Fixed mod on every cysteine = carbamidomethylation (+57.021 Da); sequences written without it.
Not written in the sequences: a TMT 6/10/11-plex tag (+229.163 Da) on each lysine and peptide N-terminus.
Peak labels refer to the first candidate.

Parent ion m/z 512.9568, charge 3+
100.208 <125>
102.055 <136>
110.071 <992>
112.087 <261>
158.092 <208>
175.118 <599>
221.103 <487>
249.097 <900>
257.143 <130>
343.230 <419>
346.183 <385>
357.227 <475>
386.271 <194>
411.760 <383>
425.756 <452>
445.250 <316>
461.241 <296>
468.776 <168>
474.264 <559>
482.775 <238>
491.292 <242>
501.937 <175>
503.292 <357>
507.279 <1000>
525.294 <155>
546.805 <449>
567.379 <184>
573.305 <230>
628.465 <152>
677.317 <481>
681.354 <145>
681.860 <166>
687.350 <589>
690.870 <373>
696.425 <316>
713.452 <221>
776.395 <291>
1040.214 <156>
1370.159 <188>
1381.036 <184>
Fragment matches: 175.118 = y1 | 346.183 = y3 | 445.250 = y4 | 573.305 = y5 | 687.350 = y6 | 386.271 = b1 | 713.452 = b4 | 357.227 = b4^2+ | 425.756 = b5^2+ | 482.775 = b6^2+ | 546.805 = b7^2+ | 158.092 = y1-NH3 | 567.379 = b3-NH3 | 696.425 = b4-NH3 | 474.264 = b6-NH3^2+ | 507.279 = precursor-NH3^3+ | 102.055 = Imm-E | 110.071 = Imm-H | 112.087 = Imm-R-NH3
Suggested sequence: RVVEHNQVGNR
Probability correct: 0.99
PTMs: only the fixed ones
Calculated monoisotopic mass: 1535.8484 Da
Mass error: +0.1 ppm
Bond coverage: 7 of 10
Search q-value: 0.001
Protein's organism: Gallus gallus
Measured neutral mass: 1535.849 Da
Order taken from the database: V2-E4, G9-N10

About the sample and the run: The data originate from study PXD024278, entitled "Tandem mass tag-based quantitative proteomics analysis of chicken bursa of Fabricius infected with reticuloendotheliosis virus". The sample was obtained from Gallus gallus. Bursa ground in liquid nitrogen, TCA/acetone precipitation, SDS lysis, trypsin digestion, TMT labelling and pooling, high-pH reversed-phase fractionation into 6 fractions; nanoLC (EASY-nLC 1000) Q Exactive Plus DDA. Sample details: strain: specific-pathogen-free chicken; material: bursa of Fabricius; fraction: 8. Digest: trypsin. Data were collected with HCD fragmentation on Q Exactive Plus.